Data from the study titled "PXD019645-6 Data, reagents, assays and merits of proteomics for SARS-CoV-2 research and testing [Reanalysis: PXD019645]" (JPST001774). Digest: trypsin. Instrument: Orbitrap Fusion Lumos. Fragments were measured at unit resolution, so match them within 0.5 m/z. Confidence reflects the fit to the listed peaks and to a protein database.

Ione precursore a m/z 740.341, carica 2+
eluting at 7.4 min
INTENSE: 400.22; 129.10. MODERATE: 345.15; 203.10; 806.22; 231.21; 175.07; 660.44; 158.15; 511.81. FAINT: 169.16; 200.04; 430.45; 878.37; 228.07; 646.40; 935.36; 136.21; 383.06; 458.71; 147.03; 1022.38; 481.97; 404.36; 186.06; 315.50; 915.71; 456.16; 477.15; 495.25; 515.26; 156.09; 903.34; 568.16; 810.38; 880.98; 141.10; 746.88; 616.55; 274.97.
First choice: MVNLSEC(cam)MDPKR [confident]
Mods: carbamidomethylation on C7
Formula: C59H102N18O20S3
Monoisotopic mass: 1478.6680 Da
Matched intensity: 54%
Bond coverage: 8 of 11
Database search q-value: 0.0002
Measured neutral mass: 1478.667 Da
Assignments: 158.15 [y1-NH3], 175.07 [y1], 203.10 [a2], 231.21 [b2], 345.15 [b3], 400.22 [y3], 511.81 [y8++], 515.26 [y4], 568.16 [y9++], 806.22 [y6], 935.36 [y7], 1022.38 [y8]